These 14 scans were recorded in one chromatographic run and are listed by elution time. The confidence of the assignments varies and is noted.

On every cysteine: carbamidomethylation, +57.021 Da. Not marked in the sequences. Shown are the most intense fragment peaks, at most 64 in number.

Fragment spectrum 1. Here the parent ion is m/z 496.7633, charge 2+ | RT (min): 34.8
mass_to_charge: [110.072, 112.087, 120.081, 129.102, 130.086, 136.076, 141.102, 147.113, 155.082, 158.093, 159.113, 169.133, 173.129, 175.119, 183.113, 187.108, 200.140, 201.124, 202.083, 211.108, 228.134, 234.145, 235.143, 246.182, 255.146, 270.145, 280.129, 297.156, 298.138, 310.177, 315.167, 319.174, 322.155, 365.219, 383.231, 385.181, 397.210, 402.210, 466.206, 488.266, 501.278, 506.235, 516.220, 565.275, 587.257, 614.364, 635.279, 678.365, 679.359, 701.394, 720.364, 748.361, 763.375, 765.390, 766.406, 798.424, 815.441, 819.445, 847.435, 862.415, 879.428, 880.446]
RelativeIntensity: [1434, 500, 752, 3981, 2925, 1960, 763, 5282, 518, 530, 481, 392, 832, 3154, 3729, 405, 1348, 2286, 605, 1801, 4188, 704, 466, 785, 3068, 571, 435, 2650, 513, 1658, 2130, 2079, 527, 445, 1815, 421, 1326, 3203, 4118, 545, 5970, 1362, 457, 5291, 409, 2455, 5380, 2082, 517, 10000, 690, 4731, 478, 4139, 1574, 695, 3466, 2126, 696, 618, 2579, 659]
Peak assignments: 175.119 y1, 319.174 y3, 466.206 y4, 565.275 y5, 678.365 y6, 765.390 y7, 879.428 y8, 228.134 b2, 315.167 b3, 158.093 y1-NH3, 402.210 y4-CH4SO, 501.278 y5-CH4SO, 614.364 y6-CH4SO, 701.394 y7-CH4SO, 748.361 y7-NH3, 815.441 y8-CH4SO, 862.415 y8-NH3, 211.108 b2-NH3, 297.156 b3-H2O, 298.138 b3-NH3, 200.140 a2, 112.087 imm(R-NH3)
Likeliest peptide: LNSLVM[+15.9949]GSR (confidence 99%)
Elemental formula: C40H73N13O14S
Theoretical neutral mass: 991.5121 Da
Bond coverage: 7 of 8

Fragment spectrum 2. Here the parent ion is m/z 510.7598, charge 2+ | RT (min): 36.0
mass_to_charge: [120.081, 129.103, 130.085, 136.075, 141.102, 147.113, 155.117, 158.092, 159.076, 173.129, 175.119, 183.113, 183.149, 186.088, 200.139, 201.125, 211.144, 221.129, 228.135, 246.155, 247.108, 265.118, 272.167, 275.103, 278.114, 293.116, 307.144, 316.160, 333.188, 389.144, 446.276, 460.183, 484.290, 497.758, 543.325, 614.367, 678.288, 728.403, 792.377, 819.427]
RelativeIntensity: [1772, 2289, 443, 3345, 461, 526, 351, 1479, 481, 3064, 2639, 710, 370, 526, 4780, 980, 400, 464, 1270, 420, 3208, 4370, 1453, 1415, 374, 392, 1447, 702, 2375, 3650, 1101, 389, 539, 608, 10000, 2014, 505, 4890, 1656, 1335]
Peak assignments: 175.119 y1, 246.155 y2, 333.188 y3, 446.276 y4, 543.325 y5, 272.167 y5++, 614.367 y6, 728.403 y7, 293.116 b2, 158.092 y1-NH3, 316.160 y3-NH3, 275.103 b2-H2O, 389.144 b3-H2O, 460.183 b4-H2O, 265.118 a2, 159.076 int. SA, 173.129 int. IS-CO, 183.113 int. IS-H2O, 183.149 int. PI-CO, 186.088 int. NA, 201.125 int. IS, 211.144 int. PI, 278.114 int. YN, 136.075 imm(Y)
Likeliest peptide: EYNAPISAR (confidence 99%)
Elemental formula: C44H69N13O15
Theoretical neutral mass: 1019.5036 Da
Bond coverage: 7 of 8

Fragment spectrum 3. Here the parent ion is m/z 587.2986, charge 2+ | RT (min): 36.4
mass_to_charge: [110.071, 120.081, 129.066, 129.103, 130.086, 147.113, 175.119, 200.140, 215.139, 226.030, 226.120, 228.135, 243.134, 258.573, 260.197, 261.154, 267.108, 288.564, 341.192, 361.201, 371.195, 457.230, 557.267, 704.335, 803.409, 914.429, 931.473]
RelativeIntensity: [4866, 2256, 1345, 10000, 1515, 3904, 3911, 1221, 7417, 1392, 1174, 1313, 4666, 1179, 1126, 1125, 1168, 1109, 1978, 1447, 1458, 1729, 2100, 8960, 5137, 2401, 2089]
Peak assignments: 147.113 y1, 341.192 y3, 557.267 y5, 704.335 y6, 803.409 y7, 931.473 y8, 243.134 b2, 371.195 b3, 129.103 y1-H2O, 130.086 y1-NH3, 914.429 y8-NH3, 457.230 y8-H2O++, 215.139 a2, 200.140 int. QV-CO, 228.135 int. QV, 267.108 int. EH, 110.071 imm(H), 120.081 imm(F)
Likeliest peptide: LEQVFSEHGK (confidence 99%)
Elemental formula: C52H80N14O17
Theoretical neutral mass: 1172.5826 Da
Bond coverage: 6 of 9

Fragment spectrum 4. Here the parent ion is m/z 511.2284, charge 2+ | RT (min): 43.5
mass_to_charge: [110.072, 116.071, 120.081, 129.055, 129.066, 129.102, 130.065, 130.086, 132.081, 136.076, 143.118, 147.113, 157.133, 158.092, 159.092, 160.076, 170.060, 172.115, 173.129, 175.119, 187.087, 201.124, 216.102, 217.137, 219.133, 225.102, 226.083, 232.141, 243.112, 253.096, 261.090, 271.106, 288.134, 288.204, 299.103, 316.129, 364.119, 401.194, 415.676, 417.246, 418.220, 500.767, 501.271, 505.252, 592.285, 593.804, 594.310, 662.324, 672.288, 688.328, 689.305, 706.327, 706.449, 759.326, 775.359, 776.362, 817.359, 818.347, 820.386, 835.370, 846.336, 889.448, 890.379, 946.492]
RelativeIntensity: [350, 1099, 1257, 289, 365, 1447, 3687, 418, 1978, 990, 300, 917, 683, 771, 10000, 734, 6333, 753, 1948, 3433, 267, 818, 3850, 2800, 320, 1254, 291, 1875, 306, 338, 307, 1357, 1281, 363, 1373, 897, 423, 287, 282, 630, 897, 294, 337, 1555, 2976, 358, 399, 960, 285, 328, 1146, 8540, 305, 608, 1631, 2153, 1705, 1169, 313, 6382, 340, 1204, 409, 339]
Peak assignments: 175.119 y1, 232.141 y2, 418.220 y3, 505.252 y4, 592.285 y5, 706.327 y6, 835.370 y7, 316.129 b2, 158.092 y1-NH3, 401.194 y3-NH3, 689.305 y6-NH3, 817.359 y7-H2O, 818.347 y7-NH3, 288.134 a2, 159.092 imm(W)
Likeliest peptide: WENSSWGR (confidence 99%)
Elemental formula: C45H60N14O14
Theoretical neutral mass: 1020.4413 Da
Bond coverage: 7 of 7

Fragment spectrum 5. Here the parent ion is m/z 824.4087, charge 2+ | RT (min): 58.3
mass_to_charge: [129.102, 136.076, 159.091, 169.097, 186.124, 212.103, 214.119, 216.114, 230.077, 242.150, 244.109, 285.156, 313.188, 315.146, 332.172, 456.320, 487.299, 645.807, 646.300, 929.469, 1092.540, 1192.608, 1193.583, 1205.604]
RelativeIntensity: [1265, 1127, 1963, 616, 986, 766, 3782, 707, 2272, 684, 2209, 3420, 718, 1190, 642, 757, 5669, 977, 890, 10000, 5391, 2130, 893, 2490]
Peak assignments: 487.299 y4, 929.469 y8, 1092.540 y9, 244.109 b2, 315.146 b3, 129.102 y1-H2O, 216.114 a2, 242.150 int. QL, 313.188 int. AQL, 136.076 imm(Y), 159.091 imm(W)
Likeliest peptide: GWAQLYPETDPSRK (confidence 90%)
Elemental formula: C74H110N20O23
Theoretical neutral mass: 1646.8053 Da
Bond coverage: 5 of 13

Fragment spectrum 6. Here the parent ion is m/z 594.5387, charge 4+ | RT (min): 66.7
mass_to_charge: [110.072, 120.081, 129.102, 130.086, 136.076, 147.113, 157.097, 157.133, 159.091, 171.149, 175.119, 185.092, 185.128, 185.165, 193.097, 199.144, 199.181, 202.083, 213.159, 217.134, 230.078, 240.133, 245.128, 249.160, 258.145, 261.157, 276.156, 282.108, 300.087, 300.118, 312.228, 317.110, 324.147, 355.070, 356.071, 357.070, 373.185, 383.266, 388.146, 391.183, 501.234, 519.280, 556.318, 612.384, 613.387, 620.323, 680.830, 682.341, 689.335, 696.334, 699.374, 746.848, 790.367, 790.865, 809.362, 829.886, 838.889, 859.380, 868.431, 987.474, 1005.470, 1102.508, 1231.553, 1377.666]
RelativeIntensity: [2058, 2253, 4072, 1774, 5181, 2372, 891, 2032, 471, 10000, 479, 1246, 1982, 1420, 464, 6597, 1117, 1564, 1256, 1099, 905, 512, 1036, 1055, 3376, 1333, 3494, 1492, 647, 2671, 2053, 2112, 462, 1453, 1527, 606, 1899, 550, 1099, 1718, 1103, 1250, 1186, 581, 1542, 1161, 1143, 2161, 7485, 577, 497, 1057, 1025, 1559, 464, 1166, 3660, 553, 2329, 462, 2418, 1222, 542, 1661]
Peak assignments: 147.113 y1, 276.156 y2, 391.183 y3, 519.280 y4, 682.341 y5, 868.431 y6, 1005.470 y7, 1377.666 y10, 689.335 y10++, 746.848 y11++, 790.367 y12++, 838.889 y13++, 199.144 b2, 312.228 b3, 383.266 b4, 699.374 b7, 129.102 y1-H2O, 130.086 y1-NH3, 258.145 y2-H2O, 987.474 y7-H2O, 829.886 y13-H2O++, 171.149 a2, 157.097 int. PS-CO, 157.133 int. LA-CO, 185.092 int. PS, 185.128 int. LA, 185.165 int. VL-CO, 202.083 int. SN, 213.159 int. VL, 217.134 int. PF-CO, 230.078 int. ND, 245.128 int. PF, 282.108 int. DPS-H2O, 300.118 int. DPS, 317.110 int. SND, 324.147 int. HW, 373.185 int. PFQ, 388.146 int. ASND, 110.072 imm(H), 120.081 imm(F), 136.076 imm(Y), 159.091 imm(W), 790.865 y12++ 13C
Likeliest peptide: VVLASNDPSDPFQHWYKDEK (confidence 99%)
Elemental formula: C108H155N27O34
Theoretical neutral mass: 2374.1230 Da
Bond coverage: 14 of 19

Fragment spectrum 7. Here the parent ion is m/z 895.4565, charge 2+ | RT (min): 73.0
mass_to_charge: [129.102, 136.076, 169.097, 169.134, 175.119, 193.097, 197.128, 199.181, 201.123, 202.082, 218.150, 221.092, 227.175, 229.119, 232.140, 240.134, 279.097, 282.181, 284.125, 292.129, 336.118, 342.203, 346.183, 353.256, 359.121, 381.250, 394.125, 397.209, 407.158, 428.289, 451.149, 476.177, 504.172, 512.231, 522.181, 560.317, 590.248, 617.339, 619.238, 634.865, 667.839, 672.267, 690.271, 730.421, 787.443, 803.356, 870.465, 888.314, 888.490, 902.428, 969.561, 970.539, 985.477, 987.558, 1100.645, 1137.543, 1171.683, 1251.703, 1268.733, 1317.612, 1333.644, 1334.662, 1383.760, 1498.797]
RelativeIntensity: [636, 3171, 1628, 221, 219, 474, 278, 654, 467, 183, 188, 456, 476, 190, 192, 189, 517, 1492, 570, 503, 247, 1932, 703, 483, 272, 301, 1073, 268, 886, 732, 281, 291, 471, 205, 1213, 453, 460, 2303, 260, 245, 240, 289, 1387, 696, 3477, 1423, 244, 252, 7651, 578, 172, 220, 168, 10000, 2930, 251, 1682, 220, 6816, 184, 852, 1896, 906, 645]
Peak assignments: 175.119 y1, 232.140 y2, 346.183 y3, 560.317 y5, 617.339 y6, 730.421 y7, 787.443 y8, 888.490 y9, 987.558 y10, 1100.645 y11, 1171.683 y12, 1268.733 y13, 634.865 y13++, 1383.760 y14, 1498.797 y15, 292.129 b3, 407.158 b4, 522.181 b5, 619.238 b6, 690.271 b7, 803.356 b8, 902.428 b9, 969.561 y10-H2O, 970.539 y10-NH3, 1251.703 y13-NH3, 504.172 b5-H2O, 672.267 b7-H2O, 169.097 int. PA, 193.097 int. GY-CO, 201.123 int. VT, 221.092 int. GY, 279.097 int. YD, 282.181 int. PAI, 284.125 int. DPA, 336.118 int. GYD, 381.250 int. PAIV, 394.125 int. YDD, 397.209 int. DPAI, 451.149 int. GYDD, 136.076 imm(Y)
Likeliest peptide: AGYDDPAIVTGLGTINGR (confidence 99%)
Elemental formula: C77H124N22O27
Theoretical neutral mass: 1788.9006 Da
Bond coverage: 14 of 17

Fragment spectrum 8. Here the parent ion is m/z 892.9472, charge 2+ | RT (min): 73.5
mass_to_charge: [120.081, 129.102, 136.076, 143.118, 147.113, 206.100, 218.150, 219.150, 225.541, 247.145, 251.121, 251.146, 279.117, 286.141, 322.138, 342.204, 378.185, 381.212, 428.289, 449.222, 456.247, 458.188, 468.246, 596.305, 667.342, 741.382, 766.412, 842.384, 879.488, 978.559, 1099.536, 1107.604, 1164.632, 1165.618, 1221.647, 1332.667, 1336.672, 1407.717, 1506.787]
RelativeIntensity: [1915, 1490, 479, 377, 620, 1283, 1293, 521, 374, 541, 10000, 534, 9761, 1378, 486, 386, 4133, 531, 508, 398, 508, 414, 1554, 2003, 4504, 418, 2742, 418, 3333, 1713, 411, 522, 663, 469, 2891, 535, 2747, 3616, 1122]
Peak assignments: 147.113 y1, 218.150 y2, 381.212 y3, 468.246 y4, 596.305 y5, 667.342 y6, 766.412 y7, 879.488 y8, 978.559 y9, 1107.604 y10, 1164.632 y11, 1221.647 y12, 1336.672 y13, 1407.717 y14, 1506.787 y15, 279.117 b2, 378.185 b3, 449.222 b4, 129.102 y1-H2O, 251.121 a2, 219.150 int. FV-CO, 247.145 int. FV, 286.141 int. VAD, 322.138 int. SYA, 342.204 int. EVL, 120.081 imm(F), 136.076 imm(Y)
Likeliest peptide: MFVADGGEVLVAQSYAK (confidence 99%)
Elemental formula: C80H125N19O25S
Theoretical neutral mass: 1783.8815 Da
Bond coverage: 15 of 16

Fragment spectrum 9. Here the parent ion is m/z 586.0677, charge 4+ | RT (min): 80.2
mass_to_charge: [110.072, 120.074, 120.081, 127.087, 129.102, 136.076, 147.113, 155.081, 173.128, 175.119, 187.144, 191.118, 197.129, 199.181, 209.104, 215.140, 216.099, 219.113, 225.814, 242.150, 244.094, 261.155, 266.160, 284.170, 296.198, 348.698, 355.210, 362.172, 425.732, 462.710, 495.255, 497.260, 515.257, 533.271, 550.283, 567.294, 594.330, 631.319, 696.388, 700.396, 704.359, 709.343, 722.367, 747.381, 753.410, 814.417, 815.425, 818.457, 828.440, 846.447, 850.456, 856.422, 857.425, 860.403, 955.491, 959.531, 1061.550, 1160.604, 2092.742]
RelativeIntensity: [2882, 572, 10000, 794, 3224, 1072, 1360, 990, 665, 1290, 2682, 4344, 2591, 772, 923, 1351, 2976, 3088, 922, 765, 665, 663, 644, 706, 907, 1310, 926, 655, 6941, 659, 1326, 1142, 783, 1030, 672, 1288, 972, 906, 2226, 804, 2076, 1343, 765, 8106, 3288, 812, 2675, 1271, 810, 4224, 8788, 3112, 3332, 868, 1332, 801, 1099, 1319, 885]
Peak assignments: 147.113 y1, 284.170 y2, 355.210 y3, 696.388 y6, 348.698 y6++, 753.410 y7, 850.456 y8, 425.732 y8++, 219.113 b2, 533.271 b5, 129.102 y1-H2O, 266.160 y2-H2O, 1160.604 y11-NH3, 515.257 b5-H2O, 631.319 b13-H2O++, 191.118 a2, 127.087 int. PG-CO, 155.081 int. PG, 197.129 int. VP, 209.104 int. HA, 216.099 int. TN, 242.150 int. AIG, 550.283 int. PMLAH, 567.294 int. PGPMLA, 110.072 imm(H), 120.081 imm(F)
Likeliest peptide: FATNVPGVHAIGDVIPGPMLAHK (confidence 90%)
Elemental formula: C107H169N29O28S
Theoretical neutral mass: 2340.2413 Da
Bond coverage: 8 of 22

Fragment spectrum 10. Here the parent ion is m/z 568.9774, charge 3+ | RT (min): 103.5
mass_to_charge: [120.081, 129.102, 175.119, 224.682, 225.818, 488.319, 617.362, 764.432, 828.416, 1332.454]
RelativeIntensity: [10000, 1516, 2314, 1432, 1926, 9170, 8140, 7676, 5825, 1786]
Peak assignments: 175.119 y1, 488.319 y4, 617.362 y5, 764.432 y6, 828.416 b8, 120.081 imm(F)
Likeliest peptide: AKDELGVDIFESLLR (confidence 90%)
Elemental formula: C76H125N19O25
Theoretical neutral mass: 1703.9094 Da
Bond coverage: 5 of 14

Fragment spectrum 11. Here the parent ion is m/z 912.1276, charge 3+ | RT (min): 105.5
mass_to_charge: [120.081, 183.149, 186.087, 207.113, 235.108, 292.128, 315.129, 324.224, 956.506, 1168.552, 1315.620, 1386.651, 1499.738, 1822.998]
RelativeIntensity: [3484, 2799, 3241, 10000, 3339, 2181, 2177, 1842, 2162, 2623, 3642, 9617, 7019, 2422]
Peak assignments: 1168.552 y10, 1315.620 y11, 1386.651 y12, 1499.738 y13, 235.108 b2, 292.128 b3, 207.113 a2, 186.087 int. GQ, 315.129 int. GQE, 120.081 imm(F)
Likeliest peptide: SFGQEIYSPLLLAFTEQDGDKFTK (confidence 90%)
Elemental formula: C126H188N28O40
Theoretical neutral mass: 2733.3538 Da
Bond coverage: 6 of 23

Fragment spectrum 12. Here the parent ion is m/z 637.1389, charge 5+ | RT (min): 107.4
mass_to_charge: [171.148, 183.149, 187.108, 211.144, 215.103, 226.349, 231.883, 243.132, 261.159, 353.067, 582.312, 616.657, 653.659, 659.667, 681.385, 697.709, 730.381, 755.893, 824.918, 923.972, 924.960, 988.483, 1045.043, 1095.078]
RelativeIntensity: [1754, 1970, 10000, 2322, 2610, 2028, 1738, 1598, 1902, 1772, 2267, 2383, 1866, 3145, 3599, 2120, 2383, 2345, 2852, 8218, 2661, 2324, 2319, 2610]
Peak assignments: 261.159 y2, 755.893 y12++, 923.972 y16++, 988.483 y17++, 1045.043 y18++, 215.103 b2, 187.108 a2, 183.149 int. PL-CO, 211.144 int. PL, 243.132 int. LE, 582.312 int. PLLEE, 681.385 int. PLLEEV
Likeliest peptide: DVPLLEEVVVLEGAAHFVNQERPHEINK (confidence 60%)

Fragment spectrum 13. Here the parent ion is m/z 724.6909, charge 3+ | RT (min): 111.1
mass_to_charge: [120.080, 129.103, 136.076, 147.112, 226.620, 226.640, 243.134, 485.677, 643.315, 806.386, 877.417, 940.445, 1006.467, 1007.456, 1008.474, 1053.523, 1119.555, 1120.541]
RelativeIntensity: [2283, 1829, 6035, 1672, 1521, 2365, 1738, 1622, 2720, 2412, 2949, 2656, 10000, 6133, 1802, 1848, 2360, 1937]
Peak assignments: 147.112 y1, 940.445 y8, 1053.523 y9, 1008.474 y18++, 643.315 b6, 806.386 b7, 877.417 b8, 1006.467 b9, 1119.555 b10, 129.103 y1-H2O, 243.134 int. EL, 120.080 imm(F), 136.076 imm(Y)
Likeliest peptide: RATGQEYAELLEEFMSAVK (confidence 90%)
Elemental formula: C95H150N24O32S
Theoretical neutral mass: 2171.0569 Da
Bond coverage: 8 of 18

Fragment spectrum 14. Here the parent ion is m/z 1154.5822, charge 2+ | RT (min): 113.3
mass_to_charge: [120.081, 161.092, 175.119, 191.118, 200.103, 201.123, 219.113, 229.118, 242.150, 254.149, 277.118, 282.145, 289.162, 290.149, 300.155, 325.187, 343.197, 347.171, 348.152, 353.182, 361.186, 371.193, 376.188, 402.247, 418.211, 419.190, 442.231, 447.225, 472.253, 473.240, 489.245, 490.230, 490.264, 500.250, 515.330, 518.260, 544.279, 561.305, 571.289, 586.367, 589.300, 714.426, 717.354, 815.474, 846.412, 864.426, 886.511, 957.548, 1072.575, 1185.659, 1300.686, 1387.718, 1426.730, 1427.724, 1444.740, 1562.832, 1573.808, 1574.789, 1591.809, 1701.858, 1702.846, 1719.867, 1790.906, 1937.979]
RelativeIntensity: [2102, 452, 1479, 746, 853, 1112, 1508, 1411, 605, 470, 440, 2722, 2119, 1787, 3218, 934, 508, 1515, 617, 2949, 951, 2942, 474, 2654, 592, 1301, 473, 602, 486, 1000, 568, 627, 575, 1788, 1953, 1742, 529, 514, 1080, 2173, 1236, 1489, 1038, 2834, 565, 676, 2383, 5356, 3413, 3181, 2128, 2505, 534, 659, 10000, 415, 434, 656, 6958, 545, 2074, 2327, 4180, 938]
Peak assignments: 175.119 y1, 1790.906 y15, 120.081 imm(F)
Likeliest peptide: ALMAMPAPDYSLCLFLIPER (confidence 60%)

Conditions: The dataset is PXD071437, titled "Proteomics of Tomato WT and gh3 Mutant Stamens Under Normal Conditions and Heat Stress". In terms of species, the sample is from Solanum lycopersicum. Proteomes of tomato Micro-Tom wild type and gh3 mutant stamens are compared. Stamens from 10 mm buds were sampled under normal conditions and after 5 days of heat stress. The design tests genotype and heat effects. Sample conditions: strain: Micro-Tom; material: stamens from 10 mm floral buds. Digest: trypsin. The instrument was Q Exactive.